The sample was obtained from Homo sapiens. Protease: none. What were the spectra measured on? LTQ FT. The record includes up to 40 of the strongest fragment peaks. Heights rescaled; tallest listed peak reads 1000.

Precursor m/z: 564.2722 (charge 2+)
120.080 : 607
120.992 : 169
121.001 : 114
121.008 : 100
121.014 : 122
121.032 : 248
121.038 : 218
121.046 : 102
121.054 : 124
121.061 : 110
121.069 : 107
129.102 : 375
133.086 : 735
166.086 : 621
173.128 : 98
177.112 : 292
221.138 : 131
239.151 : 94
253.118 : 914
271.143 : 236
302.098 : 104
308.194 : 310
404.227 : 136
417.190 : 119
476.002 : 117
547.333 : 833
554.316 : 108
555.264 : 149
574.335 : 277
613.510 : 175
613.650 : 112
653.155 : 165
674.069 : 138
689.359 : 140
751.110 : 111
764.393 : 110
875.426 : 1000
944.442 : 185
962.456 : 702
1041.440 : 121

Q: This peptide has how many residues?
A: The peptide is 10 residues long.

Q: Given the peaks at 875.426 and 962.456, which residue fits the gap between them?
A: Spacing 87.030 -> serine (S), residue mass 87.032.

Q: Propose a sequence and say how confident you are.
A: KQFGIDGESF [0.99]

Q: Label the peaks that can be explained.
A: 166.086 y1, 253.118 y2, 404.227 b3, 574.335 b5, 689.359 b6, 875.426 b8, 962.456 b9, 239.151 b2-H2O, 944.442 b9-H2O, 555.264 p-H2O^2+, 302.098 int. DGE, 120.080 immonium F

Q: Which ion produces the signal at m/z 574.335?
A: Identity of m/z 574.335: b5 - the first 5 residues (KQFGI), charge 1+.

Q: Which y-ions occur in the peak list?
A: y1 and y2.

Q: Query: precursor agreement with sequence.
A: theoretical_mz=564.2720; error=+0.3 ppm.